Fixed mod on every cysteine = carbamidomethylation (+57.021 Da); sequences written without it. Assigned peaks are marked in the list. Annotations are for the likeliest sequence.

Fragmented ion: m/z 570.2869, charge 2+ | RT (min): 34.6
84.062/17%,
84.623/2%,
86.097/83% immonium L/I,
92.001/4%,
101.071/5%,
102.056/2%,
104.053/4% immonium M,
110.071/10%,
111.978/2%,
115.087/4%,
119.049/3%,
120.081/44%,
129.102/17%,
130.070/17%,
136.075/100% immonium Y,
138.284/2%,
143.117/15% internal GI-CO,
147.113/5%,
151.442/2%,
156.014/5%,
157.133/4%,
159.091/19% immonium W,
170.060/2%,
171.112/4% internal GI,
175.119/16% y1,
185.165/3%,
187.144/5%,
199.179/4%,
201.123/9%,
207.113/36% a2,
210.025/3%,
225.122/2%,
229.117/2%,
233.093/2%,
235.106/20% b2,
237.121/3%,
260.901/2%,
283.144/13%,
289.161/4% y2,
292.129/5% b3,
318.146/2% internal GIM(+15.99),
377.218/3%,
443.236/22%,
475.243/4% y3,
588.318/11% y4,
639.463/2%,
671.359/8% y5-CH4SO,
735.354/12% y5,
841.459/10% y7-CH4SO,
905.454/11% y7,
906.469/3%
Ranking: {"YAGIM(+15.99)LWNR": 0.99}
Mods: oxidation on M5
Calculated mass: 1138.5594 Da
Bonds covered: 7 of 8
Measured neutral mass: 1138.559 Da

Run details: Biological source: Musa AAB Group. Recorded for this sample: material: fruit pulp; extract: phenol extraction, ammonium acetate precipitation, tryptic digest. Protease for the digest: trypsin. Run on Q Exactive.